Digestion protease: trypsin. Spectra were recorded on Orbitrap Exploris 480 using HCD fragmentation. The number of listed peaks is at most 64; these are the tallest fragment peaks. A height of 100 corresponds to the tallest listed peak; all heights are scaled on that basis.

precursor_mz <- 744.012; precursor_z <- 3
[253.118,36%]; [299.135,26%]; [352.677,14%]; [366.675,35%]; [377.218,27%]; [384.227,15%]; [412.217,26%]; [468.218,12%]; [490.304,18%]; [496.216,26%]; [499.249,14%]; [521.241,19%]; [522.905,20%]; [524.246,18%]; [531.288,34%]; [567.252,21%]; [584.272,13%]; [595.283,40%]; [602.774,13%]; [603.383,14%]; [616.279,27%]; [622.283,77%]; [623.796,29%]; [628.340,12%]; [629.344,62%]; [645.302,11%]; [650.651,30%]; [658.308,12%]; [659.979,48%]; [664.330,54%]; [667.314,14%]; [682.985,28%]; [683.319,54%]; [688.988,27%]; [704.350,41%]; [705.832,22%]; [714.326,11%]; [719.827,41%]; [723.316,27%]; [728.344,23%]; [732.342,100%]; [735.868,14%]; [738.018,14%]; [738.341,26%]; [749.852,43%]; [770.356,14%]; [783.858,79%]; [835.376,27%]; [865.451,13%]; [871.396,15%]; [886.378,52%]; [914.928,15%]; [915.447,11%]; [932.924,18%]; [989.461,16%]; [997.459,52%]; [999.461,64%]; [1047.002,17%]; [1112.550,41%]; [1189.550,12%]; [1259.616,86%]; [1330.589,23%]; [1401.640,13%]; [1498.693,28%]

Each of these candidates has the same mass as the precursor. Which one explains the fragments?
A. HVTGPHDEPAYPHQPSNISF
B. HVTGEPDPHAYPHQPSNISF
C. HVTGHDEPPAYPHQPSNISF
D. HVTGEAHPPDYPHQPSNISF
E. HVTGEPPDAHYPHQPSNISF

Answer: D
b and y ions matched: 12 for A, 13 for B, 12 for C, 16 for D and 13 for E.

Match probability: 99%
Fragment annotation:
253.118	y2 +SF
664.330	y6
1401.640	y12
1498.693	y13 +P
749.852	y13++
997.459	y18++
524.246	b5
595.283	b6 +A
732.342	b7 +H
366.675	b7++
521.241	b10++ +PPD
602.774	b11++ +Y
719.827	b13++ +PH
783.858	b14++ +Q
932.924	b17++ +PSN
989.461	b18++ +I
714.326	b7-H2O
704.350	a7
738.018	parent-H2O+++
738.341	parent-NH3+++
299.135	int. PSN
412.217	int. PSNI
499.249	int. PSNIS